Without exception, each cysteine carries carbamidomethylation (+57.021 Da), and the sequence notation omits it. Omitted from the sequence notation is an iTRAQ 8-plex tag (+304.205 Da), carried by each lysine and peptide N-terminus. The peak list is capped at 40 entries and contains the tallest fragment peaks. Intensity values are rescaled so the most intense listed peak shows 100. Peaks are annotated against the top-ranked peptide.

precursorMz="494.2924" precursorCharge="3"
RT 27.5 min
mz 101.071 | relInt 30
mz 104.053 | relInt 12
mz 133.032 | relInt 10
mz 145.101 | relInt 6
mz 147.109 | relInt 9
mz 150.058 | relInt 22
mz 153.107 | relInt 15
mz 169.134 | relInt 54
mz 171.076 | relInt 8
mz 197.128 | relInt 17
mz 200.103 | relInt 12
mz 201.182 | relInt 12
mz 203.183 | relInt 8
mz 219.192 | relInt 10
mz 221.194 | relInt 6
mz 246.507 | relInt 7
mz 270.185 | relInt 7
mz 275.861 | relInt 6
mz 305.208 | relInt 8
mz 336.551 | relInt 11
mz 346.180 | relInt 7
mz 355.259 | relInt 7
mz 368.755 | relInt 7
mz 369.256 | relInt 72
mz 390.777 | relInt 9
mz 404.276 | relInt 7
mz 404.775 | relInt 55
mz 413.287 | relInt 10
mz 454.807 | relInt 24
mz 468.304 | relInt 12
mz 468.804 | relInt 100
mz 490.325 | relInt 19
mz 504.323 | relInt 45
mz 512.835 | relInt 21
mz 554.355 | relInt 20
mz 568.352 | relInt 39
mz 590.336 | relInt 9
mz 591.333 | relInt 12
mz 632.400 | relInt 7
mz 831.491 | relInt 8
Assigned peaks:
y1 +M: 150.058
y3 +PV: 346.180
b1²⁺ +K: 369.256
b2²⁺ +A: 404.775
b3²⁺ +Q: 468.804
b4²⁺ +A: 504.323
b5²⁺ +Q: 568.352
internal PV-CO: 169.134
internal PV: 197.128
internal AQ: 200.103
imm. Q: 101.071
imm. M: 104.053
whole tag: 305.208
Leading candidate: KAQAQPVM [99%]
PTMs: only the fixed ones | Molecular formula: C51[13C]14H113N17[15N]2O17S | Explained intensity: 62% | Source protein: ATP synthase subunit b (ATP5PB, A0A8C2PBB6) | Protein positions: 282-289 | Precursor neutral mass: 1479.855 Da | Stretches of unproven order: P6-V7

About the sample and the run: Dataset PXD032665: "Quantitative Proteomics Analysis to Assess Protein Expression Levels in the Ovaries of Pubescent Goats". Sample from Capra hircus. The sample: strain: Anhui white goat; material: ovary; itraq mix: prepubertal and pubertal ovaries. Enzyme used for proteolysis: trypsin. The instrument used was Q Exactive HF.